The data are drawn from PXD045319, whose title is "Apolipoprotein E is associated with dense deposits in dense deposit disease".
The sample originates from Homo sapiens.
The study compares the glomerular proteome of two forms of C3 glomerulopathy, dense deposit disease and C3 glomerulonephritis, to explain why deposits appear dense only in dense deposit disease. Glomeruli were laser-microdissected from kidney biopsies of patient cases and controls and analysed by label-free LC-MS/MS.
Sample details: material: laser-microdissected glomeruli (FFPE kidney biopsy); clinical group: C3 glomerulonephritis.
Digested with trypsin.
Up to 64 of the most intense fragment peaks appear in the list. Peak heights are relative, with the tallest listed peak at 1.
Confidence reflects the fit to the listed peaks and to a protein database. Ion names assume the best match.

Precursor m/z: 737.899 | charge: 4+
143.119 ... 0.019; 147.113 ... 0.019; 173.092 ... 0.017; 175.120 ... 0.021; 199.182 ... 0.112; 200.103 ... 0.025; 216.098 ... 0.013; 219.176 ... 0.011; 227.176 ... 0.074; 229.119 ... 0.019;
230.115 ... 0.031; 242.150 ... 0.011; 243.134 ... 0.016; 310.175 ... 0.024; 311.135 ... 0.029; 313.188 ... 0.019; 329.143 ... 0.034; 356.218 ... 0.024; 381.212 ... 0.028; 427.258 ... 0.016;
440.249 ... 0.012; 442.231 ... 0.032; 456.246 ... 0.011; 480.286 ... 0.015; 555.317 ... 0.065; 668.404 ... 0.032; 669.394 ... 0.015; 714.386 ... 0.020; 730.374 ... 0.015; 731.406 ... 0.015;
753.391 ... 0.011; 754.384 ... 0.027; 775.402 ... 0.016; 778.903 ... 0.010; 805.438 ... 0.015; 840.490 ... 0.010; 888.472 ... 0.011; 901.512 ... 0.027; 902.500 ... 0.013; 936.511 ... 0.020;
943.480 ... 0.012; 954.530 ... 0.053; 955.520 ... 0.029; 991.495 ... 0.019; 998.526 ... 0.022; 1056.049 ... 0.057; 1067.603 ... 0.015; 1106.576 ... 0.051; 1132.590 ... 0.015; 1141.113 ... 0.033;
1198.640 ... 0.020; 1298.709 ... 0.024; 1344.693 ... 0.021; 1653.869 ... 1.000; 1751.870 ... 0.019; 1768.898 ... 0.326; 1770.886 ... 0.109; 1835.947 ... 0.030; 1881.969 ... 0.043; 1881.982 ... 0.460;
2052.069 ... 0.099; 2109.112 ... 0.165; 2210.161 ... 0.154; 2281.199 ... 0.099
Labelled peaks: y1 +K (147.113), y2 +Y (310.175), y3 +A (381.212), y4 +V (480.286), y7 +PVE (805.438), y11 (1298.709), y12^2+ +E (714.386), y13^2+ +E (778.903), y14 +P (1653.869), y15 +D (1768.898), y16 +I (1881.969), y18 +GI (2052.069), y19 +G (2109.112), y20 +T (2210.161), y21 +A (2281.199), y21^2+ (1141.113), b2 +LL (227.176), b3 +E (356.218), b4 +A (427.258), b5 +Q (555.317), b6 +I (668.404), b8 +AT (840.490), b10 +GG (954.530), b11 +I (1067.603), y8-NH3 (901.512), y15-NH3 (1751.870), y21-NH3^2+ (1132.590), b10-H2O (936.511), a2 (199.182), int AT (173.092), int AQ (200.103), int TGG (216.098), int ID (229.119), int ATG (230.115), int QI (242.150), int LE (243.134), int AQI (313.188), int LEAQ (442.231)
Rank 1: LLEAQIATGGIIDPEESHRLPVEVAYK
Certainty: 99%
Chemical formula: C132H214N34O42
Calculated monoisotopic mass: 2947.5655 Da
Share of listed intensity explained: 72%
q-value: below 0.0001
Protein: Plectin (PLEC, Q15149)
Precursor neutral mass: 2947.567 Da
Order not shown by the fragments: S17-L20, P21-E23